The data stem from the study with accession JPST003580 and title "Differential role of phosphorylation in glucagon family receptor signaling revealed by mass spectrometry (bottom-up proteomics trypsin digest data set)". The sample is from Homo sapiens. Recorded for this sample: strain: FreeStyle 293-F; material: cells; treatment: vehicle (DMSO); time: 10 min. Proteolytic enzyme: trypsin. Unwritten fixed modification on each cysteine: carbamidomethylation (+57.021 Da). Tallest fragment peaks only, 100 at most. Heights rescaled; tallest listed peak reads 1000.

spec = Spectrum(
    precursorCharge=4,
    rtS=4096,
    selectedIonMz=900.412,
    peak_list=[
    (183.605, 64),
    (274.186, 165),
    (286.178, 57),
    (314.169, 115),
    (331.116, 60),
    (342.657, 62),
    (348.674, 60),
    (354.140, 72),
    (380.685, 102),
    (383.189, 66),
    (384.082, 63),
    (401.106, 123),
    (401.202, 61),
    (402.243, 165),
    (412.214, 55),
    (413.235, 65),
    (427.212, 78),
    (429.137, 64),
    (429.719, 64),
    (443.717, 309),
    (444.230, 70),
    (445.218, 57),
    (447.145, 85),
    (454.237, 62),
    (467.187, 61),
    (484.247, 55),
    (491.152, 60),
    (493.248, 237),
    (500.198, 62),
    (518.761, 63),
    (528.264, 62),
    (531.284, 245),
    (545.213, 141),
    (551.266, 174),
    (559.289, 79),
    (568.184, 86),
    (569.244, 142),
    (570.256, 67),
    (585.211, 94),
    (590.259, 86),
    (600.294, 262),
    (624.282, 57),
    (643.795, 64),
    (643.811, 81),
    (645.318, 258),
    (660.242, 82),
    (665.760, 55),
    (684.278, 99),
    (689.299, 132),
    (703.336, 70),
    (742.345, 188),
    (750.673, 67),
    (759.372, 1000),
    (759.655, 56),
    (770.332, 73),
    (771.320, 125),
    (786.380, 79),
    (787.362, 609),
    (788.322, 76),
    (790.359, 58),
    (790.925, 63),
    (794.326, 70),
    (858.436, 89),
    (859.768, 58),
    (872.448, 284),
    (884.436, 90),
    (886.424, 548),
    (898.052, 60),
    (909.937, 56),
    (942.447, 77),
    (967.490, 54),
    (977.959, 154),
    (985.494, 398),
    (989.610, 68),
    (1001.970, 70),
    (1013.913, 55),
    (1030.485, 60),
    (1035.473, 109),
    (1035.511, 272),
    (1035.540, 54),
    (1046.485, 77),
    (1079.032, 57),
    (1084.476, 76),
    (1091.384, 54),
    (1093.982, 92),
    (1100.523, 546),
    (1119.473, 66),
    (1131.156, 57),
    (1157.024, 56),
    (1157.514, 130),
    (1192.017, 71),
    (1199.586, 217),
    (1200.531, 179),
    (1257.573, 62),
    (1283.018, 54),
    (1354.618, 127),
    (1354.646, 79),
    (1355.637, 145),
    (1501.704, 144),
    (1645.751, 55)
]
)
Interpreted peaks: y2 +VR at 274.186, y3 +Q at 402.243, y4 +E at 531.284, y5 +N at 645.318, y6 +N at 759.372, y7 +I at 872.448, y8 +Y at 1035.511, y10 +TW[+31.9898] at 1354.646, y11 +F at 1501.704, y15^2 at 977.959, y16^2 +D at 1035.473, y18^2 +QD at 1157.024, y19^2 +S at 1200.531, b4 at 427.212, b5 +T at 528.264, b7 +CV at 787.362, b8 +V at 886.424, b9 +V at 985.494, b10 +D at 1100.523, b11 +V at 1199.586, y6-NH3 at 742.345, y17-NH3^2 at 1084.476, y19-NH3^2 at 1192.017, b9-H2O at 967.490, a8 at 858.436, int VVD at 314.169, int VDVS at 401.202, int VVVD at 413.235, int FTW[+31.9898] at 467.187
Ranking:
1. TPEVTCVVVDVSQDDPEVQFTW[+31.9898]YINNEQVR (0.85)
2. another sequence or form (0.15)
PTMs: dioxidation on W22; Calculated mass: 3597.6570 Da; Intensity explained: 51%; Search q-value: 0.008; Measured neutral mass: 3597.619 Da; Stretches of unproven order: T1-V4, C6-V7, Q13-D14, P16-Q19, T21-W22, V29-R30